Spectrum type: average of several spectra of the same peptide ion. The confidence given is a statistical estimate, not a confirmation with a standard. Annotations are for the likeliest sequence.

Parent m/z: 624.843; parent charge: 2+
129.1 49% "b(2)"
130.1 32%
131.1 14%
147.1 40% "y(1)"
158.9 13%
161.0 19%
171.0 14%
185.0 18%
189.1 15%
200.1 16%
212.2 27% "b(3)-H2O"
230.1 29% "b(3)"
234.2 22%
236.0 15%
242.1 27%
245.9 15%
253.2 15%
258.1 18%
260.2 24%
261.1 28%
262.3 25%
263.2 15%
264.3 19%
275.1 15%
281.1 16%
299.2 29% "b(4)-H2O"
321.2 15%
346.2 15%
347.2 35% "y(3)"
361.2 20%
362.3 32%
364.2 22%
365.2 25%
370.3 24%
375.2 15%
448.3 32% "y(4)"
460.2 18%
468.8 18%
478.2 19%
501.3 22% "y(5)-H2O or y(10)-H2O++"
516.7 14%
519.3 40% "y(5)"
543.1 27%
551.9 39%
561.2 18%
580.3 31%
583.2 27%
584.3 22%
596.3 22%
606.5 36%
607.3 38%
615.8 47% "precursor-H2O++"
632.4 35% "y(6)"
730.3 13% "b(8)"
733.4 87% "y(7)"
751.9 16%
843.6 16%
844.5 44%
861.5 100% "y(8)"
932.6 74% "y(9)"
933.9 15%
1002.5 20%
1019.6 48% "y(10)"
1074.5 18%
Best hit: AGTSAQTIATTVK
Est. probability: 0.99
Modified residues: none; Elemental formula: C52H93N15O20; Theoretical neutral mass: 1247.6721 Da; Share of listed intensity explained: 41%; Cleavages seen: 10 of 12; From protein: Fatty acid oxidation complex subunit alpha (fadJ, P77399); Position in protein: 463-475; Protein's organism: Escherichia coli; Residues whose order the peaks leave open: A1-G2, T11-V12

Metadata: Biological source: Escherichia coli. Peptides were fragmented with HCD. The fragment scans are low resolution (about ±0.5 m/z).